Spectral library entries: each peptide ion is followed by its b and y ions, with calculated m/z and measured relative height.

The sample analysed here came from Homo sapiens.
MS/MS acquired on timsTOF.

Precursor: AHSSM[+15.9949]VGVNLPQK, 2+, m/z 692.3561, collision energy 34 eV
209.103=39 (b2) | 275.171=49 (y2) | 296.135=89 (b3) | 372.224=100 (y3) | 383.167=63 (b4) | 485.308=35 (y4) | 530.203=38 (b5) | 599.351=48 (y5) |
629.271=59 (b6) | 686.293=45 (b7) | 698.420=53 (y6) | 755.441=82 (y7) | 785.361=51 (b8) | 854.509=70 (y8) | 899.404=51 (b9) | 1001.545=28 (y9) |
1012.488=28 (b10) | 1088.577=55 (y10) | 1109.541=34 (b11) | 1175.609=99 (y11) | 1237.599=41 (b12) | 1312.668=25 (y12)

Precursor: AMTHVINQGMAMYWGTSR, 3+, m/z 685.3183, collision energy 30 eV
303.653=33 (y5(2+)) | 327.176=31 (b6(2+)) | 363.199=40 (y3) | 385.185=38 (y6(2+)) | 420.220=32 (y4) | 441.191=24 (b4) | 448.226=52 (b8(2+)) | 450.705=47 (y7(2+)) |
476.737=78 (b9(2+)) | 540.260=20 (b5) | 542.257=31 (b10(2+)) | 577.776=35 (b11(2+)) | 606.299=20 (y5) | 643.296=26 (b12(2+)) | 644.284=72 (y11(2+)) | 653.344=11 (b6) |
701.306=32 (y12(2+)) | 724.828=49 (b13(2+)) | 767.387=16 (b7) | 769.363=100 (y6) | 807.382=29 (y14(2+)) | 817.867=32 (b14(2+)) | 875.911=46 (y15(2+)) | 895.445=19 (b8) |
900.403=20 (y7) | 926.435=15 (y16(2+)) | 952.467=25 (b9) | 971.440=87 (y8) | 991.955=29 (y17(2+)) | 1083.507=27 (b10) | 1102.481=10 (y9) | 1154.545=13 (b11) |
1159.502=27 (y10) | 1285.585=19 (b12) | 1287.561=25 (y11)

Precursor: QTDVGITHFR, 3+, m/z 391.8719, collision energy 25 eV
230.127=45 (y3(2+)) | 280.651=44 (y4(2+)) | 322.187=53 (y2) | 337.193=39 (y5(2+)) | 365.703=47 (y6(2+)) | 459.246=58 (y3) | 472.751=41 (y8(2+)) | 523.275=15 (y9(2+)) |
560.294=100 (y4) | 673.378=28 (y5) | 730.399=49 (y6) | 829.468=30 (y7) | 944.495=24 (y8)

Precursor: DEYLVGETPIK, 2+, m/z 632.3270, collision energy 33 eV
245.077=87 (b2) | 357.250=69 (y3) | 408.140=100 (b3) | 458.297=38 (y4) | 521.224=29 (b4) | 587.340=17 (y5) | 644.361=61 (y6) | 743.430=59 (y7) |
856.514=39 (y8) | 907.404=50 (b8) | 1004.457=49 (b9) | 1019.577=28 (y9) | 1117.541=50 (b10)

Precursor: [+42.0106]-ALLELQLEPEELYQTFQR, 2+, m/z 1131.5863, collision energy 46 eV
303.178=48 (y2) | 340.223=95 (b3) | 450.246=100 (y3) | 469.266=62 (b4) | 551.294=89 (y4) | 582.350=35 (b5) | 679.352=68 (y5) | 710.408=71 (b6) |
823.492=74 (b7) | 842.416=60 (y6) | 952.535=40 (b8) | 955.500=35 (y7) | 1084.542=66 (y8) | 1310.638=52 (y10) | 1420.757=31 (b12) | 1439.680=49 (y11) |
1583.820=30 (b13) | 1680.823=25 (y13)